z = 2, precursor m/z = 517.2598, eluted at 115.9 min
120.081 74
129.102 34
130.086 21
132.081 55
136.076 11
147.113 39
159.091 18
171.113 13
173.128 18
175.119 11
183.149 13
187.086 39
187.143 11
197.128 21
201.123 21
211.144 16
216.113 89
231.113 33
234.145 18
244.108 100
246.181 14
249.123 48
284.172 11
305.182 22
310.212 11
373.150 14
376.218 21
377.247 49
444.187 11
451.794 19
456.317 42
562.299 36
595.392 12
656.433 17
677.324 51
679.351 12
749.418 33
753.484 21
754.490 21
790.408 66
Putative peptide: GWIDWAASK
Match probability: 0.99
Chemical formula: C49H68N12O13; Monoisotopic mass: 1032.5029 Da; Share of listed intensity explained: 46%; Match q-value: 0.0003; From protein: Protein NDRG3 (NDRG3, Q9UGV2)
Matched peaks: [(147.113, "y1"), (234.145, "y2"), (305.182, "y3"), (376.218, "y4"), (562.299, "y5"), (677.324, "y6"), (790.408, "y7"), (244.108, "b2"), (129.102, "y1-H2O"), (130.086, "y1-NH3"), (216.113, "a2"), (373.150, "internal DWA"), (444.187, "internal DWAA"), (159.091, "immonium W")]

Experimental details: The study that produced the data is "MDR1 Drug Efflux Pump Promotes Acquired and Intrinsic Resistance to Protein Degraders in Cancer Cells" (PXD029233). The origin of the sample is Homo sapiens. Digestion protease: trypsin. Fragmentation mode: HCD.